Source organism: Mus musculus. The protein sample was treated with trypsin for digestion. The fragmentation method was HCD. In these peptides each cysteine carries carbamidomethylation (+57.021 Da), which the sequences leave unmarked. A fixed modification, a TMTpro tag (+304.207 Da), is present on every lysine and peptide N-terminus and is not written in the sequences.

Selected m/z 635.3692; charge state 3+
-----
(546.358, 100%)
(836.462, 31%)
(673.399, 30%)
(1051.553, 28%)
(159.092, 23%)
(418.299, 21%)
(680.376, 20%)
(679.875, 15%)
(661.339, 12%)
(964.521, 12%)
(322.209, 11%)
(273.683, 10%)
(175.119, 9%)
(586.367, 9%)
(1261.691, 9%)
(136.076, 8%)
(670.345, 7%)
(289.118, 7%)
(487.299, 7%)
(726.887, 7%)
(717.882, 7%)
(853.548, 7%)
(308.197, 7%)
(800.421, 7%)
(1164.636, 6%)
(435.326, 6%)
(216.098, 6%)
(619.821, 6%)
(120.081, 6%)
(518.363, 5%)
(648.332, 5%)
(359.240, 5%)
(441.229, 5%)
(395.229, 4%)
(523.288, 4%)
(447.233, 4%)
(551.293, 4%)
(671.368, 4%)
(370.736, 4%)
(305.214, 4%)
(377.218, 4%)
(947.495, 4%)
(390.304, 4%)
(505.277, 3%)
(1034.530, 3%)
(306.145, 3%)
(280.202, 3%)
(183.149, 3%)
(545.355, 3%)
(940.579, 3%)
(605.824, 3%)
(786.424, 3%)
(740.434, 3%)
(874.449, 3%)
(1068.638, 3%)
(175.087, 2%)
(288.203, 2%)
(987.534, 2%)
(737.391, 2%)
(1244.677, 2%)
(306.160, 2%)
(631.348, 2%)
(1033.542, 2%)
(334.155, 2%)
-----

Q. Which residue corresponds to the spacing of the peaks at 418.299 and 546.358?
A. Gap of 128.059 observed, consistent with residue mass 128.059 for glutamine (Q).

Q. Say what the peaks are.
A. 175.119 [y1] | 288.203 [y2] | 359.240 [y3] | 487.299 [y4] | 586.367 [y5] | 673.399 [y6] | 836.462 [y7] | 964.521 [y8] | 1051.553 [y9] | 1164.636 [y10] | 1261.691 [y11] | 631.348 [y11^2] | 679.875 [y12^2] | 418.299 [b1] | 546.358 [b2] | 853.548 [b5] | 940.579 [b6] | 1068.638 [b7] | 947.495 [y8-NH3] | 1033.542 [y9-H2O] | 1034.530 [y9-NH3] | 671.368 [y12-NH3^2] | 390.304 [a1] | 518.363 [a2] | 216.098 [SQ internal] | 308.197 [PPL internal] | 395.229 [PPLS internal] | 523.288 [PPLSQ internal] | 136.076 [imm. Y] | 305.214 [whole tag] | 680.376 [y12^2 13C]

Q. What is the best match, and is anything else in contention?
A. LQPPLSQYSVQALR - secure, 99%

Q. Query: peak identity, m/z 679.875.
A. The m/z 679.875 peak is y12^2, meaning the last 12 residues (PPLSQYSVQALR), charge 2+.